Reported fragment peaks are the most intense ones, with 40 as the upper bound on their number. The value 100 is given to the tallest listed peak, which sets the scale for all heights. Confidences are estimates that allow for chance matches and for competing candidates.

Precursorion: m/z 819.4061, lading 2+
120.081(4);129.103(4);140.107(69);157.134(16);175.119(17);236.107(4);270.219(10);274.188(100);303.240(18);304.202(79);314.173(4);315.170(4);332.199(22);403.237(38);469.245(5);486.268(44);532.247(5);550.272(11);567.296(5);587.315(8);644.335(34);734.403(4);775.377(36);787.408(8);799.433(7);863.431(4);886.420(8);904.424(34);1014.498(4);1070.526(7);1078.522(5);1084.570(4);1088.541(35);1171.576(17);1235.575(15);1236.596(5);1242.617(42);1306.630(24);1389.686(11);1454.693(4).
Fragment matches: 175.119: y1 +R | 274.188: y2 +V | 486.268: y4 +PD | 587.315: y5 +T | 644.335: y6 +G | 775.377: y7 +M | 904.424: y8 +E | 1088.541: y9 +K[+56.0262] | 1235.575: y10 +M[+15.9949] | 1306.630: y11 +A | 332.199: b2 +K[+56.0262]F | 403.237: b3 +A | 550.272: b4 +M[+15.9949] | 734.403: b5 +K[+56.0262] | 863.431: b6 +E | 469.245: y4-NH3 | 886.420: y8-H2O | 1070.526: y9-H2O | 1171.576: y10-CH4SO | 1242.617: y11-CH4SO | 1389.686: y12-CH4SO | 315.170: b2-NH3 | 799.433: b6-CH4SO | 157.134: a1 | 304.202: a2 | 787.408: precursor-CH4SO^2 | 314.173: internal K[+56.0262]E | 532.247: internal AM[+15.9949]K[+56.0262]E | 120.081: immonium F
Interpretation: K[+56.0262]FAM[+15.9949]K[+56.0262]EMGTPDVR 0.90
Elemental formula: C71H116N18O22S2 | Share of listed intensity explained: 83% | Source protein: Large ribosomal subunit protein eL31 (RPL31, P62899) | Position in protein: 51-63 | Taxon: Homo sapiens

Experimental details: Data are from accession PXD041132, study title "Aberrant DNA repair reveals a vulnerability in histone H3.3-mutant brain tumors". Organism(s): Homo sapiens. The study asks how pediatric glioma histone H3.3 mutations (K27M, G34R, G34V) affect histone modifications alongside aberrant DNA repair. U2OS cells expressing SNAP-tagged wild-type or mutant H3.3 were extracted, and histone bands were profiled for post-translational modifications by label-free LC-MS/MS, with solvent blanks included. The sample: strain: U2OS; material: cells (histone gel bands from total extract). Proteins were subjected to digestion with trypsin. Acquisition: HCD on Q Exactive HF.